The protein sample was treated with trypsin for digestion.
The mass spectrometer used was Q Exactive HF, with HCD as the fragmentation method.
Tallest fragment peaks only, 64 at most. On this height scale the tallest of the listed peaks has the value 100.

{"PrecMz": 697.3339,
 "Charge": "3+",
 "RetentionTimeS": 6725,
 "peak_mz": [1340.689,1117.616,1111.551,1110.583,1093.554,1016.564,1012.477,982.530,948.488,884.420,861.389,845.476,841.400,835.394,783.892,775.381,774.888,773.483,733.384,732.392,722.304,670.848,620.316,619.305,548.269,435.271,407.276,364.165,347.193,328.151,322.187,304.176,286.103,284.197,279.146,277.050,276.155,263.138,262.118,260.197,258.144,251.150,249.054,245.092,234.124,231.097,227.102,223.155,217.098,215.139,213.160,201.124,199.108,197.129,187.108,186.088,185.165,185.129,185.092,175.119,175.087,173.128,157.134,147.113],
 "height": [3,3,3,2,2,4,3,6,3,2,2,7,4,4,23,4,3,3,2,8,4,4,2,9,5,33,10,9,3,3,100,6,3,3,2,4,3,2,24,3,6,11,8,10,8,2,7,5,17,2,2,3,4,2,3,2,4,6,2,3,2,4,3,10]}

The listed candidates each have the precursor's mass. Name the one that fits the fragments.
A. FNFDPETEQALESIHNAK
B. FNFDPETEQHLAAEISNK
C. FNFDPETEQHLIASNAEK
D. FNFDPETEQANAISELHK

C = FNFDPETEQHLIASNAEK. b and y ions matched in the spectrum: 9 for A, 11 for B, 15 for C and 9 for D.

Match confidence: 0.99
Fragment assignments:
147.11	y1 +K
276.16	y2 +E
347.19	y3 +A
548.27	y5 +SN
619.31	y6 +A
732.39	y7 +I
845.48	y8 +L
982.53	y9 +H
1110.58	y10 +Q
620.32	y11^2+ +E
1340.69	y12 +T
670.85	y12^2+
783.89	y14^2+ +PE
841.40	y15^2+ +D
262.12	b2 +FN
258.14	y2-H2O
1093.55	y10-NH3
774.89	y14-H2O^2+
775.38	y14-NH3^2+
245.09	b2-NH3
234.12	a2
328.15	int. PET
435.27	int. HLIA